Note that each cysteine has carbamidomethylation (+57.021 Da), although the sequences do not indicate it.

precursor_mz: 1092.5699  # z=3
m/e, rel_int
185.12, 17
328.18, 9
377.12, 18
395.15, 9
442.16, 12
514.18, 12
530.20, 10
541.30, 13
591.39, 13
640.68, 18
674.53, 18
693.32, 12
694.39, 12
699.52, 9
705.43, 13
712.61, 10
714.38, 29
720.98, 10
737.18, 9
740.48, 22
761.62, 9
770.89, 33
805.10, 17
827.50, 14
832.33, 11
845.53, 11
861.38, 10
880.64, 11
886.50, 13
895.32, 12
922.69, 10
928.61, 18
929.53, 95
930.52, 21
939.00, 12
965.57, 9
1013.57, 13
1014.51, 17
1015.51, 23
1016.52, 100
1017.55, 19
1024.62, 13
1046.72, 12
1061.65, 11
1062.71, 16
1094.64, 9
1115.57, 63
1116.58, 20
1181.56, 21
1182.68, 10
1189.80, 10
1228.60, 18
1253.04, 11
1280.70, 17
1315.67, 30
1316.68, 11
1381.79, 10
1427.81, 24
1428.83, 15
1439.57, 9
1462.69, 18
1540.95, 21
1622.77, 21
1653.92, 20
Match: LR(+10)PLSYPQTDVFLICFSLVSPASFENVR(+10)
Estimated probability: 99%
Chemical formula: C138[13C]12H231N29[15N]8O42S; Calculated monoisotopic mass: 3274.6963 Da; Backbone bonds with an ion: 18 of 27; Order not fixed by the main ion series: L1-P3, L4-Y6, P7-Q8, T9-D10, F24-V27
Labelled peaks: 185.12 (y1); 377.12 (b3); 591.39 (b10++); 674.53 (y5); 714.38 (b12++); 740.48 (b6); 761.62 (y6); 770.89 (b13++); 827.50 (b14++); 832.33 (y7); 929.53 (y8); 930.52 (y8 M+1); 965.57 (b8); 1015.51 (b17-H2O++); 1016.52 (y9); 1017.55 (y9 M+1); 1024.62 (b17++); 1115.57 (y10); 1116.58 (y10 M+1); 1181.56 (b10); 1182.68 (b10 M+1); 1228.60 (y11); 1280.70 (b11); 1315.67 (y12); 1316.68 (y12 M+1); 1427.81 (b12); 1428.83 (b12 M+1); 1462.69 (y13); 1540.95 (b13); 1622.77 (y14); 1653.92 (b14)

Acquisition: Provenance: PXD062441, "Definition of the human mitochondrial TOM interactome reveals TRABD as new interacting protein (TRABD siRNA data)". In terms of species, the sample is from Homo sapiens. The study maps the human mitochondrial TOM complex interactome and identifies TRABD as a new interactor. In this dataset, HEK293 cells were treated with TRABD siRNA or non-targeting siRNA, SILAC labelled, and lysates were mixed to measure the effect of TRABD knockdown on the cellular proteome, in four biological replicates with a label switch. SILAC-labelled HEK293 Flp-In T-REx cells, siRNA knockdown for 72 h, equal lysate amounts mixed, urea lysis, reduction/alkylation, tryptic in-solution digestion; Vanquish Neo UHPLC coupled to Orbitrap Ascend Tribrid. The sample was digested using trypsin. Fragmentation was carried out by HCD, with Orbitrap Ascend as the instrument. Low-resolution MS/MS; allow 0.5 m/z on fragment masses.